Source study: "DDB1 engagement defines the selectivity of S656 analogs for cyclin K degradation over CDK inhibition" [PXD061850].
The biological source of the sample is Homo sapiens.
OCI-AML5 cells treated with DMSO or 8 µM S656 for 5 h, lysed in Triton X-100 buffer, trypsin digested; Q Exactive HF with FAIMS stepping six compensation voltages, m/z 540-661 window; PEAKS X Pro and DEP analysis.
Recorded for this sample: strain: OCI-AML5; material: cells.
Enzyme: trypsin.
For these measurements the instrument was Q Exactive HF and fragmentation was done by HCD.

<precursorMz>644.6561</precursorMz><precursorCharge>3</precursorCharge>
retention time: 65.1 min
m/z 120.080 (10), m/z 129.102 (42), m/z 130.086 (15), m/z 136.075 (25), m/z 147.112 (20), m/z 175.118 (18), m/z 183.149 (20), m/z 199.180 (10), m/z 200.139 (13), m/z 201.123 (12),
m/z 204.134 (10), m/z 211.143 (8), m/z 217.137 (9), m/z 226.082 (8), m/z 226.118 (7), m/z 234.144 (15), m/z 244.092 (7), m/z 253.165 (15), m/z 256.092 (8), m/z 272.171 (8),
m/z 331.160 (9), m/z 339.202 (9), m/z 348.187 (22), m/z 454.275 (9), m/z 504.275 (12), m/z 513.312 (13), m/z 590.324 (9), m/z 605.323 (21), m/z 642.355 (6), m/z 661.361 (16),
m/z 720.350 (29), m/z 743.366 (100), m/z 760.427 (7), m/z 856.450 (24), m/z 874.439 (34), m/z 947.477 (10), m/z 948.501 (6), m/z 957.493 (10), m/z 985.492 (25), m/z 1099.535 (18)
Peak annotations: 147.112 is y1 +K, 234.144 is y2 +S, 348.187 is y3 +N, 504.275 is y5 +GV, 605.323 is y6 +T, 720.350 is y7 +D, 947.477 is y9 +NI, 454.275 is b4, 743.366 is b7 +SSD, 856.450 is b8 +L, 985.492 is b9 +E, 1099.535 is b10 +N, 129.102 is y1-H2O, 130.086 is y1-NH3, 331.160 is y3-NH3, 957.493 is a9, 201.123 is int TV, 226.082 is int EN-H2O, 244.092 is int EN
Best hit: RPTVSSDLENIDTGVNSK (0.90)
Theoretical neutral mass: 1930.9596 Da; Intensity explained: 61%; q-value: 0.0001; Protein: G2/mitotic-specific cyclin-B2 (CCNB2, O95067); Protein positions: 6-23; Neutral mass: 1930.946 Da
Looks chimeric with: IIKPLQYQSTVASGTVAR/3 at m/z 644.70, with 175.118 is y1, 590.324 is y6, 661.361 is y7, 760.427 is y8, 948.501 is y10